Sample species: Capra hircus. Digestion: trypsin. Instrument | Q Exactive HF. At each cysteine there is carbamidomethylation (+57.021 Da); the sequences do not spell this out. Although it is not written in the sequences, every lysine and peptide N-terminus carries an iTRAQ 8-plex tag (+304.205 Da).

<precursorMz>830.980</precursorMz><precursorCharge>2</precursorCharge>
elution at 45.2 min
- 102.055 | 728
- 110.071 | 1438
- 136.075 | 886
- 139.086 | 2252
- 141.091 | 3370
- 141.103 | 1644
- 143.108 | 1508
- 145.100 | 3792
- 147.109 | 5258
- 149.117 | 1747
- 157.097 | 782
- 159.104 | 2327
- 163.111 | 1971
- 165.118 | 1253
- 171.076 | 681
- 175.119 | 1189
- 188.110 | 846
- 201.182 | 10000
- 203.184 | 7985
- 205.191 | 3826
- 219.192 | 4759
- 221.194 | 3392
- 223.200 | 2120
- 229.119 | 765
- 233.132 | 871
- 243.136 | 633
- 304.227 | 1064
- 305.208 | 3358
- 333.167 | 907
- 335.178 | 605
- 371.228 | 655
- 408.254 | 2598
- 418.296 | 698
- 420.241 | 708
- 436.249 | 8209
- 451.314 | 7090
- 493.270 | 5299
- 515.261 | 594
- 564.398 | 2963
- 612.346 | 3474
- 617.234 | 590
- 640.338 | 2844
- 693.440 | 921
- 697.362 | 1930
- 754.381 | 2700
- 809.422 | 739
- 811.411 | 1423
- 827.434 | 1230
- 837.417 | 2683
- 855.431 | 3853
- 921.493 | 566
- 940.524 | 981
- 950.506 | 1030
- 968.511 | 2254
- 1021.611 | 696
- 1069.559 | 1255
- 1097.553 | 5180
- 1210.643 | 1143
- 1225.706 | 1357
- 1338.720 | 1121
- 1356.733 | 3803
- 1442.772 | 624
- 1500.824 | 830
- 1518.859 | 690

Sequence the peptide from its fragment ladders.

Precursor at m/z 830.980 and 2+, hence neutral mass 1659.945 Da.

y series (read from the C-terminus; start 19.018, water plus a proton):
y1 451.314: +432.296 = K(+304.21)
y2 564.398: +113.084 = L/I
y3 693.440: +129.042 = E
y(n) 1021.611: +328.171 = a gap that this step does not resolve
y(n) 1225.706: +204.095 = perhaps F + G (order unknown)
The gap from the last y ion to the whole peptide (MH+) is 435.25, which corresponds to M with the terminal +304.21

b ions, from the N-terminus, starting at a proton (1.007):
b1 436.249: +435.242 = M with the terminal +304.21
b2 493.270: +57.021 = G
b3 640.338: +147.068 = F
b4 697.362: +57.024 = G
b5 754.381: +57.019 = G
b6 855.431: +101.050 = T
b7 968.511: +113.080 = L/I
b8 1097.553: +129.042 = E
b9 1210.643: +113.090 = L/I
Mass difference, last b ion to MH+ minus H2O: 432.30 = K(+304.21)

The match is MGFGGTLEIK (calculated mass 1659.948 Da). Telling L from I takes more than these masses.

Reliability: 99%
Peak assignments: y1 +K = 451.314; y2 +I = 564.398; y3 +E = 693.440; y7 = 1021.611; y9 +GF = 1225.706; b1 +M = 436.249; b2 +G = 493.270; b3 +F = 640.338; b4 +G = 697.362; b5 +G = 754.381; b6 +T = 855.431; b7 +L = 968.511; b8 +E = 1097.553; b9 +I = 1210.643; b6-H2O = 837.417; b7-H2O = 950.506; a1 = 408.254; a3 = 612.346; a6 = 827.434; a8 = 1069.559; immonium E = 102.055